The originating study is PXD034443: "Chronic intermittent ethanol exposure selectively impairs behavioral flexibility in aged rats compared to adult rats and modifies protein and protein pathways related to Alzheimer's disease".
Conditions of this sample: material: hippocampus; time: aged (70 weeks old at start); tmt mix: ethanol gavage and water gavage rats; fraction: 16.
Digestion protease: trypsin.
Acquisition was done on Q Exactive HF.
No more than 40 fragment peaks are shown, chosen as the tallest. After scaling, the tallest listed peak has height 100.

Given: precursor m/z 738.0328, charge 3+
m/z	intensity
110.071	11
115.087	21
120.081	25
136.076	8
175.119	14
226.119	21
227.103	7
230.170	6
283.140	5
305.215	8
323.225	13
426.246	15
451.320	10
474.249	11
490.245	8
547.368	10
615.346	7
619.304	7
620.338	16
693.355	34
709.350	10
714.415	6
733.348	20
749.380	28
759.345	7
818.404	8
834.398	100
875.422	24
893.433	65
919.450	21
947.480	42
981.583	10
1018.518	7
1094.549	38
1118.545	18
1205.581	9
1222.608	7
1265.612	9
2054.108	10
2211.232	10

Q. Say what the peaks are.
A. 175.12: y1, 619.30: y5, 733.35: y6, 834.40: y7, 947.48: y8, 474.25: y8(2+), 1094.55: y9, 1222.61: y10, 620.34: b2, 749.38: b3, 893.43: b5, 1118.55: b7, 1265.61: b8, 1205.58: y10-NH3, 818.40: b4-H2O, 875.42: b5-H2O, 226.12: internal PQ, 283.14: internal GPQ, 120.08: imm(F), 305.22: intact tag

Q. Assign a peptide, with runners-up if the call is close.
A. [TMTpro]-WEESGPQFITNSEEVR [0.99]

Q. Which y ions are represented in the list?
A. y1, y5, y6, y7, y8, y9 and y10.

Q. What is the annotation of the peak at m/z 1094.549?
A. The signal at m/z 1094.549 is annotated y9: the last 9 residues (FITNSEEVR), charge 1+.

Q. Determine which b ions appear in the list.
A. b2, b3, b5, b7 and b8.